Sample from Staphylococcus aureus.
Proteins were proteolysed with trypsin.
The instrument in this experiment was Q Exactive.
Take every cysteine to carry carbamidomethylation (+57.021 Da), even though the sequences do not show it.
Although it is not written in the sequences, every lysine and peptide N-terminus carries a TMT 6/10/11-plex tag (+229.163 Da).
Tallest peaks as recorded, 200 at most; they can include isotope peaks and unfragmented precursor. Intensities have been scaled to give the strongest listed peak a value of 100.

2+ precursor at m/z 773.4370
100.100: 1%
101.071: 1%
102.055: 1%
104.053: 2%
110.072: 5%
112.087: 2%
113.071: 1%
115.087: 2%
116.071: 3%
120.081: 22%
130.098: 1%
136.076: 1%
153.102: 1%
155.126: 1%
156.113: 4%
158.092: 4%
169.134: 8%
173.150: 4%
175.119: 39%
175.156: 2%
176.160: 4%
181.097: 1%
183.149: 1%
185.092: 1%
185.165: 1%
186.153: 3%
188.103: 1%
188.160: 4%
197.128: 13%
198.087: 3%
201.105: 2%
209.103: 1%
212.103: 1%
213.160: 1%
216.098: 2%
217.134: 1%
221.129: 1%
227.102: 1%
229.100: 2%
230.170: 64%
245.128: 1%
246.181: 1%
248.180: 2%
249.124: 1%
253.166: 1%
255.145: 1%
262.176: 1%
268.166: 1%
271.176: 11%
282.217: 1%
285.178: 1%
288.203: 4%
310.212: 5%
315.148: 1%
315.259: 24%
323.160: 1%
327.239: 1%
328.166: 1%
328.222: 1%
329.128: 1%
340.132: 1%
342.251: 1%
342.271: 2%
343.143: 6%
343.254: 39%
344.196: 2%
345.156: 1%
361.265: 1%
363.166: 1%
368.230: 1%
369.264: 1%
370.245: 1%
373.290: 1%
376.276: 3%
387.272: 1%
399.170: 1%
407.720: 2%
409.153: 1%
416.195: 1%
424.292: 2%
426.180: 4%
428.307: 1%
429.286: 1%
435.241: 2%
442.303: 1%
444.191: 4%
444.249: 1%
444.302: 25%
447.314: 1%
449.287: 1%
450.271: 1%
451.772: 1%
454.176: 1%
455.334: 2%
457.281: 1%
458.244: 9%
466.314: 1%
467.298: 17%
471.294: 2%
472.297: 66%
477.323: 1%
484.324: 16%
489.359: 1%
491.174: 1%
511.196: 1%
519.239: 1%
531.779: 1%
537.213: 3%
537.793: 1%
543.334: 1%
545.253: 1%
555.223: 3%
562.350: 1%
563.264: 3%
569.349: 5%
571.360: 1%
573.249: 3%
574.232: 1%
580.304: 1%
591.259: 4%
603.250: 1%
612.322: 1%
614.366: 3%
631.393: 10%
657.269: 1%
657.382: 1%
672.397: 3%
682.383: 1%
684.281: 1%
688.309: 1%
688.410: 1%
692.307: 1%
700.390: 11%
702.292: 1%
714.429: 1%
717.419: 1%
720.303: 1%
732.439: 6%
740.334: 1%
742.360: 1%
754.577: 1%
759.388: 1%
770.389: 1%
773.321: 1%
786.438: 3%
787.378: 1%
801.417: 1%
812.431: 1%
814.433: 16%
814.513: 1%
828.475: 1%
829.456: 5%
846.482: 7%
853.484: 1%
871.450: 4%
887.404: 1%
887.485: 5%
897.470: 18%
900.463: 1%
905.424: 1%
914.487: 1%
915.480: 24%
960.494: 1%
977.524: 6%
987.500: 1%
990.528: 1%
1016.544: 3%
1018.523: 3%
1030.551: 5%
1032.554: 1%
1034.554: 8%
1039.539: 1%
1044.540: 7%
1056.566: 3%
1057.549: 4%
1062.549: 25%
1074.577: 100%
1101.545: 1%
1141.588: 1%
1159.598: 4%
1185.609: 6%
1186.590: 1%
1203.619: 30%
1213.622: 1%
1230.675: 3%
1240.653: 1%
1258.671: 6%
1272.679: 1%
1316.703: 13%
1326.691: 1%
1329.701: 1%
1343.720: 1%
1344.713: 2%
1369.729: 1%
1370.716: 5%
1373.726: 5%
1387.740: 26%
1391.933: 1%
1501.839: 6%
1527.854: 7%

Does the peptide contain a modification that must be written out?
Nope.

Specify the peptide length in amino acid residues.
Residues: 11.

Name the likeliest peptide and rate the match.
1. LEPMNTFPVIR | near certain

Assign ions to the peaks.
102.055: imm(E)
104.053: imm(M)
112.087: imm(R-NH3)
120.081: imm(F)
158.092: y1-NH3
169.134: internal PV-CO
175.119: y1
185.165: internal VI-CO
188.103: internal NT-CO
197.128: internal PV
198.087: internal NT-H2O
201.105: internal PM-CO
213.160: internal VI
216.098: internal NT
217.134: internal FP-CO
221.129: internal TF-CO
227.102: internal EP
229.100: internal PM
230.170: cleaved tag
245.128: internal FP
249.124: internal TF
271.176: y2-NH3
288.203: y2
310.212: internal PVI
315.259: a1
343.143: internal PMN
343.254: b1
344.196: internal FPV
345.156: internal NTF-H2O
363.166: internal NTF
369.264: y3-H2O
370.245: y3-NH3
387.272: y3
444.191: internal PMNT
444.302: a2
457.281: internal FPVI
466.314: y4-H2O
467.298: y4-NH3
472.297: b2
484.324: y4
537.793: y9(2+)
569.349: b3
591.259: internal PMNTF
614.366: y5-NH3
631.393: y5
672.397: a4
682.383: b4-H2O
688.309: internal PMNTFP
700.390: b4
714.429: y6-H2O
732.439: y6
786.438: a5
814.433: b5
828.475: y7-H2O
829.456: y7-NH3
846.482: y7
887.485: a6
897.470: b6-H2O
915.480: b6
960.494: y8-NH3
977.524: y8
1034.554: a7
1044.540: b7-H2O
1056.566: y9-H2O
1057.549: y9-NH3
1062.549: b7
1074.577: y9
1141.588: b8-H2O
1159.598: b8
1185.609: y10-H2O
1186.590: y10-NH3
1203.619: y10
1230.675: a9
1240.653: b9-H2O
1258.671: b9

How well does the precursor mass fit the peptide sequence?
Compared with the calculated m/z (773.4367), the error amounts to +0.4 ppm.

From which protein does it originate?
succinate dehydrogenase (frdB, A0A166EPC4), residues 113 to 123; the same sequence is also encoded elsewhere (other genes: 2).